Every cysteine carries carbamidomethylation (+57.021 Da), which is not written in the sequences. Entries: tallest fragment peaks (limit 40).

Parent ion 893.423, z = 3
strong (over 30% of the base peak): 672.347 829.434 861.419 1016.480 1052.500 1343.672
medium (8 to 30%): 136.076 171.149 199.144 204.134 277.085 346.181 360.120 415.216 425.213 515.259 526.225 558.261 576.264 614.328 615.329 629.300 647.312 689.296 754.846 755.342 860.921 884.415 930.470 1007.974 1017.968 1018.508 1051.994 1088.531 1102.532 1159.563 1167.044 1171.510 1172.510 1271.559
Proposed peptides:
  VVM[+15.9949]ETAPEGNQYPSAASTPGHLSYR: firm
Modifications: oxidation on M3
Explained intensity: 73%
Bond coverage: 12 of 24
Observed mass: 2677.247 Da
Order not shown by the fragments: P7-Q11, P13-S14, A16-S17, P19-L22, S23-R25
Peaks accounted for:
425.213: y3
829.434: y7
415.216: y7 2+
930.470: y8
1088.531: y10
1159.563: y11
1343.672: y13
672.347: y13 2+
1016.480: y19 2+
1051.994: y20 2+
1102.532: y21 2+
1167.044: y22 2+
199.144: b2
346.181: b3
576.264: b5
647.312: b6
1172.510: b11
1007.974: y19-NH3 2+
558.261: b5-H2O
629.300: b6-H2O
171.149: a2
277.085: int(M[+15.9949]E)
526.225: int(PEGNQ)
136.076: immonium Y
1052.500: y20 2+ M+1

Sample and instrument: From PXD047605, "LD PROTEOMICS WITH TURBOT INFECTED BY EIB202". organism=Scophthalmus maximus. Recorded for this sample: material: liver lipid droplets; time: 48 hours post-injection; treatment: PBS injection (control). Protein digestion was performed with trypsin. Data were collected with HCD fragmentation on Q Exactive HF.